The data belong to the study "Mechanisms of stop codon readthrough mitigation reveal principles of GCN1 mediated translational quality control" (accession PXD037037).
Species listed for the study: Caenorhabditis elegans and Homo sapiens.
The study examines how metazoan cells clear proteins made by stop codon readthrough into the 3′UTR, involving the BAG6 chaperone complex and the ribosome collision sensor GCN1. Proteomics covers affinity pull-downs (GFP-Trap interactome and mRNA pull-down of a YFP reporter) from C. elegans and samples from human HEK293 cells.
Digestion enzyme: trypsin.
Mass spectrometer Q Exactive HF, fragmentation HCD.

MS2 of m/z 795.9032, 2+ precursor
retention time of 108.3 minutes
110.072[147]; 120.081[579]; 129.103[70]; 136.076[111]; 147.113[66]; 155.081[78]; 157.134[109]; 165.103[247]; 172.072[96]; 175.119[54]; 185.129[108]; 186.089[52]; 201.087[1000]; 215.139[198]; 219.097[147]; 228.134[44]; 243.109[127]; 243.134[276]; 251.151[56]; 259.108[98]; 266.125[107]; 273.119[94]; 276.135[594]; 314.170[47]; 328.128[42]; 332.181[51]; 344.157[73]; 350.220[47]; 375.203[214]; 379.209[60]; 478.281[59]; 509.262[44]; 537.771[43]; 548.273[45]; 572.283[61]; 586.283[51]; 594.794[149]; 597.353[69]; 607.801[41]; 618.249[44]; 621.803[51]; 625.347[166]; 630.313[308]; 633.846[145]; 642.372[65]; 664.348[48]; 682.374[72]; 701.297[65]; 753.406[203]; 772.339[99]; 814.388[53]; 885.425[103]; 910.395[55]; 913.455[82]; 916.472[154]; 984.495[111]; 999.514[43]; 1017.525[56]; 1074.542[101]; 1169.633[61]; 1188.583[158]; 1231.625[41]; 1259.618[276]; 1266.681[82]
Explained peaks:
219.10 → y2 +EA
332.18 → y3 +L
276.14 → b2 +FQ
375.20 → b3 +V
625.35 → b5 +LH
753.41 → b6 +Q
916.47 → b7 +Y
1017.53 → b8 +T
509.26 → b8^2+
1074.54 → b9 +G
537.77 → b9^2+
1188.58 → b10 +N
594.79 → b10^2+
1259.62 → b11 +A
630.31 → b11^2+
201.09 → y2-H2O
314.17 → y3-H2O
259.11 → b2-NH3
999.51 → b8-H2O
586.28 → b10-NH3^2+
621.80 → b11-NH3^2+
597.35 → a5
1231.63 → a11
157.13 → internal AL-CO
172.07 → internal GN
185.13 → internal AL
186.09 → internal NA
215.14 → internal LE-CO
228.13 → internal QV
243.11 → internal GNA
243.13 → internal LE
251.15 → internal LH
266.13 → internal HQ
273.12 → internal TGN
344.16 → internal TGNA
350.22 → internal VLH
379.21 → internal LHQ
478.28 → internal QVLH
110.07 → immonium H
120.08 → immonium F
136.08 → immonium Y
Interpretation: FQVLHQYTGNALEA (firm)
Mods: none; Chemical formula: C72H107N19O22; Calculated mass: 1589.7838 Da; Error: +5.1 ppm; Matched intensity: 78%; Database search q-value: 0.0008; From protein: Up-regulated in Daf-2 domain-containing protein (pud-2.1, G5EBF3); Residues: 28-41; Protein's organism: Caenorhabditis elegans; Neutral mass: 1589.792 Da